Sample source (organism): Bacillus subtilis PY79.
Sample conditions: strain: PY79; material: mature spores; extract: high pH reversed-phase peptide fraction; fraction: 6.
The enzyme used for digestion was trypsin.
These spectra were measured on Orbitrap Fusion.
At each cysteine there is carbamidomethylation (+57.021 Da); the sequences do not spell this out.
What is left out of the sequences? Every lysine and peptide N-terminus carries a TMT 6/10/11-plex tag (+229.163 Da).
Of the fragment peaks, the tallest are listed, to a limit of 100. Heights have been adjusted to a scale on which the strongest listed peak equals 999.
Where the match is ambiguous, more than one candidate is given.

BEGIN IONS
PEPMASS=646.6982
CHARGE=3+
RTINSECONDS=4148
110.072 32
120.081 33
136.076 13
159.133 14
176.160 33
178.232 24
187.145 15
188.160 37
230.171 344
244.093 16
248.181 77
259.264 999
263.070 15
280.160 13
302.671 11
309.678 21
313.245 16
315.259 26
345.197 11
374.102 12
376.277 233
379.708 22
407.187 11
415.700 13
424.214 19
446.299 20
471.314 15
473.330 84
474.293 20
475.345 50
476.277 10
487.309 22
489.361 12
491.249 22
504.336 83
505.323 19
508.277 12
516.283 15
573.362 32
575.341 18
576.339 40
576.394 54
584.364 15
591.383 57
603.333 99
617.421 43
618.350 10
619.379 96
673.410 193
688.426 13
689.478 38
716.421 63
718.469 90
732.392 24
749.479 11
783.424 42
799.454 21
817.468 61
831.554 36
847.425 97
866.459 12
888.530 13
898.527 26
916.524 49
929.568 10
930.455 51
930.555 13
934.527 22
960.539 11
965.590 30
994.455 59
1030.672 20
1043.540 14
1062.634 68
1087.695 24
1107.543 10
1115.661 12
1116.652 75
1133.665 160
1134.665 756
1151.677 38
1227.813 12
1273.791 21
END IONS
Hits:
- M[Oxidation]NIQDM[Oxidation]ILTLQK, probability 90%
Mods: oxidation on M1 and oxidation on M6 | Elemental formula: C78[13C]8H150N18[15N]2O25S2 | Bonds covered: 9 of 11 | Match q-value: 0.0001
Peak identities: {"intact tag": 230.171, "y1": 376.277, "b5": 847.425, "y4": 718.469, "y2": 504.336, "b6": 994.455, "b6-CH4SO": 930.455, "y3": 617.421, "b5-CH4SO": 783.424, "a3": 576.339, "y5": 831.554, "b4": 732.392, "b2": 491.249, "y2-NH3": 487.309, "b7-CH4SO": 1043.540, "b7": 1107.543}